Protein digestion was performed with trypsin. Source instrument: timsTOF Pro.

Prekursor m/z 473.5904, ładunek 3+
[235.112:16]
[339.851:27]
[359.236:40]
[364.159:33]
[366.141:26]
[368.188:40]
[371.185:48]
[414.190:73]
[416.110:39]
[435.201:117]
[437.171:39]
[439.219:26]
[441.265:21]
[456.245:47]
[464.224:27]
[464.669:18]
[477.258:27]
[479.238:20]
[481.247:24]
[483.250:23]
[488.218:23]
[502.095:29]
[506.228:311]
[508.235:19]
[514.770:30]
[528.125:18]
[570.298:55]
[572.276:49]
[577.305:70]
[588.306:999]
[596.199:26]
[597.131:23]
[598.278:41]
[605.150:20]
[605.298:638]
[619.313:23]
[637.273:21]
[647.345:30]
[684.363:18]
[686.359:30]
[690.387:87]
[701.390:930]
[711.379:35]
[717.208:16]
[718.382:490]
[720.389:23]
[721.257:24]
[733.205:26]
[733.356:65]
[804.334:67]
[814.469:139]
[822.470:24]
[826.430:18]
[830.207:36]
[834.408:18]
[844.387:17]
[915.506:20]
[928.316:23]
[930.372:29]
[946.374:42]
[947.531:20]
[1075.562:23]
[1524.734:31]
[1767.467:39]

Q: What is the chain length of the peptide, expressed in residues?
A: Residue count: 13.

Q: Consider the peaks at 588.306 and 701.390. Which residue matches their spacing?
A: Gap of 113.084 observed, consistent with residue mass 113.084 for leucine or isoleucine (L/I).

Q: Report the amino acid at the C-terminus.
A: Arginine, R.

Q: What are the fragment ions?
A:
* 359.236 = y3 +AIR
* 588.306 = y5 +DN
* 701.390 = y6 +I
* 814.469 = y7 +L
* 364.159 = b3 +PHE
* 435.201 = b4 +A
* 506.228 = b5 +A
* 605.298 = b6 +V
* 718.382 = b7 +L
* 456.245 = y4-NH3
* 570.298 = y5-H2O
* 684.363 = y6-NH3
* 488.218 = b5-H2O
* 577.305 = a6
* 690.387 = a7
* 441.265 = int. VLID

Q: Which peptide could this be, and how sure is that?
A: PHEAAVLIDNAIR
How sure: secure